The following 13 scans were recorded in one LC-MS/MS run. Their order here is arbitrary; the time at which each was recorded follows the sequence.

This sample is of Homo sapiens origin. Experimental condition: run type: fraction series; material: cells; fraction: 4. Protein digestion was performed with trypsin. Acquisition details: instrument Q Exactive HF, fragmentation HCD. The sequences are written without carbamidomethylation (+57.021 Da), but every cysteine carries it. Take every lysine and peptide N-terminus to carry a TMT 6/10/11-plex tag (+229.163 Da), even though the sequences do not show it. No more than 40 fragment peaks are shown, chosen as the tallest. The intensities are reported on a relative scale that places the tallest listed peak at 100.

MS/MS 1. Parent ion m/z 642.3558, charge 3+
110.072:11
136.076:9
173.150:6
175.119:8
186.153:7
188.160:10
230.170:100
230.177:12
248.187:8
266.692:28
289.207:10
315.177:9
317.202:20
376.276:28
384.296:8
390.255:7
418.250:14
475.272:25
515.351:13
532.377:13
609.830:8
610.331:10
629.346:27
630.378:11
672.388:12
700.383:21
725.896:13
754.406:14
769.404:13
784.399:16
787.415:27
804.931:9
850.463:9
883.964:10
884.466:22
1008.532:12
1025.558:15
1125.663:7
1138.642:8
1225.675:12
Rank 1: STGPGASLGTGYDRK (confident, 99%)
Peak identities: 136.08 [immonium Y], 230.17 [tag ion], 266.69 [y2^2], 289.21 [a1], 317.20 [b1], 376.28 [y1], 390.26 [a2], 418.25 [b2], 475.27 [b3], 515.35 [y2-17], 532.38 [y2], 629.35 [b5], 630.38 [y3-17], 672.39 [a6], 700.38 [b6], 725.90 [y12^2], 754.41 [y13^2], 769.40 [b7-18], 787.42 [b7], 804.93 [y14^2], 850.46 [y5-17], 1008.53 [y7-17], 1025.56 [y7], 1138.64 [y8], 1225.68 [y9]
Elution time: 34.0 minutes

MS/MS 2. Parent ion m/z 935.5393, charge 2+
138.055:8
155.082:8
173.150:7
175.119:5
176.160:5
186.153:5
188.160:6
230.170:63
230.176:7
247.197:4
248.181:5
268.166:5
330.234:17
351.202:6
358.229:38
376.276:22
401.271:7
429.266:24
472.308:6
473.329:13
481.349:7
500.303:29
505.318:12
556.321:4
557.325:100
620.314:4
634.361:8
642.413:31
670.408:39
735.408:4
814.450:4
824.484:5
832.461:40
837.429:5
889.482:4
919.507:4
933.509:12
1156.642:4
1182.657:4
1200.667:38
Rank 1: QAAGIPGITPTEEK (confident, 99%)
Peak identities: 155.08 [internal PG], 230.17 [tag ion], 268.17 [internal GIP], 330.23 [a1], 358.23 [b1], 376.28 [y1], 401.27 [a2], 429.27 [b2], 472.31 [a3], 500.30 [b3], 505.32 [y2], 557.33 [b4], 634.36 [y3], 642.41 [a5], 670.41 [b5], 735.41 [y4], 814.45 [y5-18], 824.48 [b7], 832.46 [y5], 933.51 [y6], 1182.66 [y9-18], 1200.67 [y9]
Elution time: 69.6 minutes

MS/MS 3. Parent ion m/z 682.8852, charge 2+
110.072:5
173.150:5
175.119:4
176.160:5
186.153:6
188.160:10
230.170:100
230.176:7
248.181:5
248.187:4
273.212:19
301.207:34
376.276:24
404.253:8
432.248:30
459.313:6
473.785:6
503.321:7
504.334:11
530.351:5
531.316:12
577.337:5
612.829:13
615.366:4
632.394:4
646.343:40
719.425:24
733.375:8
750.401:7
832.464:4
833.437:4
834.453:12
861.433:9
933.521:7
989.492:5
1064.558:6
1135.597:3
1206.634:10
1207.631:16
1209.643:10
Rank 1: AMVDSQQK (confident, 99%)
Peak identities: 230.17 [tag ion], 273.21 [a1], 301.21 [b1], 376.28 [y1], 404.25 [a2], 432.25 [b2], 503.32 [a3], 504.33 [y2], 531.32 [b3], 615.37 [y3-17], 632.39 [y3], 646.34 [b4], 719.43 [y4], 733.38 [b5], 833.44 [a6], 834.45 [y5], 861.43 [b6], 933.52 [y6], 989.49 [b7], 1064.56 [y7]
Elution time: 25.2 minutes

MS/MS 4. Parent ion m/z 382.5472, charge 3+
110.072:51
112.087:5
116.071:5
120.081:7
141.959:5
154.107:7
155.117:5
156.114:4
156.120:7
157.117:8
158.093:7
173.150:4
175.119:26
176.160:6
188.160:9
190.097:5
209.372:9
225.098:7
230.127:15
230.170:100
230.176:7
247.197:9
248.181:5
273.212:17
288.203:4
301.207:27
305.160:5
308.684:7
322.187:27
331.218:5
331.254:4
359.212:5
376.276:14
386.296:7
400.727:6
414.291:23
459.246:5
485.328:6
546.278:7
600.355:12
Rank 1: ALADSHFR (confident, 99%)
Peak identities: 110.07 [immonium H], 112.09 [immonium R-17], 120.08 [immonium F], 158.09 [y1-17], 175.12 [y1], 225.10 [internal SH], 230.13 [y3^2], 230.17 [tag ion], 273.21 [a1], 301.21 [b1], 305.16 [y2-17], 322.19 [y2], 386.30 [a2], 414.29 [b2], 459.25 [y3], 485.33 [b3], 546.28 [y4], 600.36 [b4]
Elution time: 22.6 minutes

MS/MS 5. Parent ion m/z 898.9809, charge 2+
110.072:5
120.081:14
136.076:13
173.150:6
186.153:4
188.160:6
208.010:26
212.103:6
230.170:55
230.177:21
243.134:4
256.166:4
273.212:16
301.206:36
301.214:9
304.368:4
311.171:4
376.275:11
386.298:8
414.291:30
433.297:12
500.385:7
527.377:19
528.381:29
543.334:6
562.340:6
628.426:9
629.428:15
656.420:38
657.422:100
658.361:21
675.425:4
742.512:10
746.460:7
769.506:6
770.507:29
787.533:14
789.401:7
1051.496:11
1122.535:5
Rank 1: ALEDMFDALEGK (confident, 99%)
Peak identities: 120.08 [immonium F], 230.17 [tag ion], 243.13 [internal LE], 273.21 [a1], 301.21 [b1], 376.28 [y1], 386.30 [a2], 414.29 [b2], 433.30 [y2], 543.33 [b3], 562.34 [y3], 658.36 [b4], 675.43 [y4], 746.46 [y5], 789.40 [b5], 1051.50 [b7], 1122.54 [b8]
Elution time: 127.0 minutes

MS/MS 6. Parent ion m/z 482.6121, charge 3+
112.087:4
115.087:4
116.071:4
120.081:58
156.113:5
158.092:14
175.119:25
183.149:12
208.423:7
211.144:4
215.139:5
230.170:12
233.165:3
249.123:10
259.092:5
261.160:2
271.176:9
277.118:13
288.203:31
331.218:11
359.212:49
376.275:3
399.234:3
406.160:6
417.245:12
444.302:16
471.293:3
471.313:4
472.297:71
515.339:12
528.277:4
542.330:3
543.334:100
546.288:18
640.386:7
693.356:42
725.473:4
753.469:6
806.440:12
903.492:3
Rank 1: ELAPLFEELR (confident, 99%)
Peak identities: 112.09 [immonium R-17], 120.08 [immonium F], 158.09 [y1-17], 175.12 [y1], 183.15 [internal PL-28], 211.14 [internal PL], 230.17 [tag ion], 233.17 [internal LF-28], 249.12 [internal FE-28], 259.09 [internal EE], 261.16 [internal LF], 271.18 [y2-17], 277.12 [internal FE], 288.20 [y2], 331.22 [a1], 359.21 [b1], 399.23 [y3-18], 406.16 [internal FEE], 417.25 [y3], 444.30 [a2], 472.30 [b2], 515.34 [a3], 528.28 [y4-18], 543.33 [b3], 546.29 [y4], 640.39 [b4], 693.36 [y5], 725.47 [a5], 753.47 [b5], 806.44 [y6], 903.49 [y7]
Elution time: 117.0 minutes

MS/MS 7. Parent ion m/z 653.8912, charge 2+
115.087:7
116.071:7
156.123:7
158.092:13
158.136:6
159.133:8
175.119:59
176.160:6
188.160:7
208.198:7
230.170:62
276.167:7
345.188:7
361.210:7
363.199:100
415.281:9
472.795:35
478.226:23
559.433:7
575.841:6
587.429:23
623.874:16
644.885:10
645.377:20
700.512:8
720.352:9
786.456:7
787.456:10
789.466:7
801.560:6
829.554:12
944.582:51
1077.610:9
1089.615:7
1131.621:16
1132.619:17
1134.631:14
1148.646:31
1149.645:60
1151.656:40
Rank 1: KLEDSTR (confident, 99%)
Peak identities: 158.09 [y1-17], 175.12 [y1], 230.17 [tag ion], 276.17 [y2], 345.19 [y3-18], 363.20 [y3], 472.80 [b4^2], 478.23 [y4], 559.43 [a1], 587.43 [b1], 644.89 [precursor-18^2], 645.38 [precursor-17^2], 700.51 [b2], 720.35 [y6], 801.56 [a3], 829.55 [b3], 944.58 [b4]
Elution time: 14.5 minutes

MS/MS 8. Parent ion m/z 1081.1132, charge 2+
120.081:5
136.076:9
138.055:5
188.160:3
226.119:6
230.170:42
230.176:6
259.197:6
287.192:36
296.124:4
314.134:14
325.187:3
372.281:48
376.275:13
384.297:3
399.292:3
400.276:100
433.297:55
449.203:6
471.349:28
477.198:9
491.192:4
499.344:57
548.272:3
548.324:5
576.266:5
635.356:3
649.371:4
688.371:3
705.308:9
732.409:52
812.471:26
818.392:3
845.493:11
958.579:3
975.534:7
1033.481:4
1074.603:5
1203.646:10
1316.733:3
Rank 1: GLVPTDYVEILPSDGK (confident, 99%)
Peak identities: 136.08 [immonium Y], 230.17 [tag ion], 259.20 [a1], 287.19 [b1], 296.12 [internal PTD-18], 314.13 [internal PTD], 372.28 [a2], 376.28 [y1], 400.28 [b2], 433.30 [y2], 471.35 [a3], 477.20 [internal PTDY], 499.34 [b3], 548.32 [y3], 576.27 [internal PTDYV], 635.36 [y4], 705.31 [internal PTDYVE], 732.41 [y5], 812.47 [b6], 845.49 [y6], 958.58 [y7], 975.53 [b7], 1074.60 [b8], 1203.65 [b9], 1316.73 [b10]
Elution time: 121.3 minutes

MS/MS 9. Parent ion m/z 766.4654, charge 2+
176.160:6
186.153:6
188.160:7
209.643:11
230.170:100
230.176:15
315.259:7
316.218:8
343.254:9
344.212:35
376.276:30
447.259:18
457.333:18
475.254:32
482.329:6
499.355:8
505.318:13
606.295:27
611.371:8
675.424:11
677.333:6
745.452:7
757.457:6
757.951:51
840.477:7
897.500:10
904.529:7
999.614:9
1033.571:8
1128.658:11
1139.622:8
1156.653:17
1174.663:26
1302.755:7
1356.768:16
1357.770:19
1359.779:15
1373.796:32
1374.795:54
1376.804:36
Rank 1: LRETQGIEK (confident, 99%)
Peak identities: 230.17 [tag ion], 315.26 [a1], 343.25 [b1], 376.28 [y1], 482.33 [b2-17], 499.36 [b2], 505.32 [y2], 611.37 [b3-17], 675.42 [y4], 757.46 [precursor-18^2], 757.95 [precursor-17^2], 840.48 [b5-17], 897.50 [b6-17], 904.53 [y6], 1033.57 [y7], 1128.66 [a8], 1139.62 [b8-17], 1156.65 [b8]
Elution time: 31.8 minutes

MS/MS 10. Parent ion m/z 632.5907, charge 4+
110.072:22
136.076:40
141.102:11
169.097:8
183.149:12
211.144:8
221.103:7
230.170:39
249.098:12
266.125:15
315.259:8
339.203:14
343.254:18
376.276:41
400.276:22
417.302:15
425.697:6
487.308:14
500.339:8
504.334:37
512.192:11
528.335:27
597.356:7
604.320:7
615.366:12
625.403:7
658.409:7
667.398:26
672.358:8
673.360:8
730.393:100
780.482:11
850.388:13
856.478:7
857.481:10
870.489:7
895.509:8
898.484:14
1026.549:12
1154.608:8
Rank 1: LGQSDPAPLQHQMDIYQK (confident, 99%)
Peak identities: 110.07 [immonium H], 136.08 [immonium Y], 141.10 [internal PA-28], 169.10 [internal PA], 183.15 [internal PL-28], 211.14 [internal PL], 230.17 [tag ion], 266.13 [internal QH], 315.26 [a1], 339.20 [internal PLQ], 343.25 [b1], 376.28 [y1], 400.28 [b2], 487.31 [y2-17], 500.34 [a3], 504.33 [y2], 512.19 [internal HQMD], 528.34 [b3], 597.36 [b4-18], 604.32 [internal PLQHQ], 615.37 [b4], 667.40 [y3], 730.39 [b5], 780.48 [y4], 870.49 [a7], 895.51 [y5], 898.48 [b7], 1026.55 [y6], 1154.61 [y7]
Elution time: 77.6 minutes

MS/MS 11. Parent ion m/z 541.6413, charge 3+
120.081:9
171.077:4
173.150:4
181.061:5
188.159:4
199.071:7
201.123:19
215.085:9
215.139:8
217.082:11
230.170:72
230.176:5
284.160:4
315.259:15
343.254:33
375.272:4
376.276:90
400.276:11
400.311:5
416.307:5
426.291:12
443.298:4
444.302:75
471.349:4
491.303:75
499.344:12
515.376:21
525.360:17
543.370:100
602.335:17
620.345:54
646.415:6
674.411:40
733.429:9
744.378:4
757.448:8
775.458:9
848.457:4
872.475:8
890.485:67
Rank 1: LTVMTDLEDK (confident, 99%)
Peak identities: 199.07 [internal TD-18], 201.12 [internal TV], 217.08 [internal TD], 230.17 [tag ion], 315.26 [a1], 343.25 [b1], 376.28 [y1], 416.31 [a2], 426.29 [b2-18], 444.30 [b2], 491.30 [y2], 515.38 [a3], 525.36 [b3-18], 543.37 [b3], 602.34 [y3-18], 620.35 [y3], 646.42 [a4], 674.41 [b4], 733.43 [y4], 757.45 [b5-18], 775.46 [b5], 848.46 [y5], 872.48 [b6-18], 890.49 [b6]
Elution time: 96.4 minutes

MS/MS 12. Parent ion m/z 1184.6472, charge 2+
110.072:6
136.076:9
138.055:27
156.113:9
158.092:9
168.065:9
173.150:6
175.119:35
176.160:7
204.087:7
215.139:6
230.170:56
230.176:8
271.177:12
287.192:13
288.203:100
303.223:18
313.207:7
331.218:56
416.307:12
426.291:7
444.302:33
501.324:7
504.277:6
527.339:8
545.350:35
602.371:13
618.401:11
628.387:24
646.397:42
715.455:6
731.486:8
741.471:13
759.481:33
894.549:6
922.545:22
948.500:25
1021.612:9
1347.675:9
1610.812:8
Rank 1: TITTLYVGGLGDTITETDLR (confident, 99%)
Peak identities: 136.08 [immonium Y], 158.09 [y1-17], 175.12 [y1], 215.14 [internal IT], 230.17 [tag ion], 271.18 [y2-17], 288.20 [y2], 303.22 [a1], 331.22 [b1], 416.31 [a2], 426.29 [b2-18], 444.30 [b2], 504.28 [y4], 527.34 [b3-18], 545.35 [b3], 618.40 [a4], 628.39 [b4-18], 646.40 [b4], 731.49 [a5], 741.47 [b5-18], 759.48 [b5], 894.55 [a6], 922.55 [b6], 948.50 [y8], 1021.61 [b7], 1347.68 [y13]
Elution time: 124.1 minutes

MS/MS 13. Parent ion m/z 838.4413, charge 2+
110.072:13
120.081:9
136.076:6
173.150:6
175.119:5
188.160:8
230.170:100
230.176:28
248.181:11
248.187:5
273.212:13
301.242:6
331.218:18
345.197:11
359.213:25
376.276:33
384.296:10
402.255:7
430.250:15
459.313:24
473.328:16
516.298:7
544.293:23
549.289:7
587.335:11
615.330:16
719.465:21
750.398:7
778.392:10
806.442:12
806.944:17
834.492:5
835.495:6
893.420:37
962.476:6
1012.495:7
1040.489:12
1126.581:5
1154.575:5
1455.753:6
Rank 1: EANAYDFIM[+15.9949]K (confident, 99%)
Peak identities: 120.08 [immonium F], 136.08 [immonium Y], 230.17 [tag ion], 331.22 [a1], 359.21 [b1], 376.28 [y1], 402.26 [a2], 430.25 [b2], 459.31 [y2-64], 516.30 [a3], 544.29 [b3], 587.34 [a4], 615.33 [b4], 719.47 [y4-64], 750.40 [a5], 778.39 [b5], 806.44 [precursor-64^2], 806.94 [precursor-64^2 isotope], 834.49 [y5-64], 893.42 [b6], 1012.50 [a7], 1040.49 [b7]
Elution time: 78.5 minutes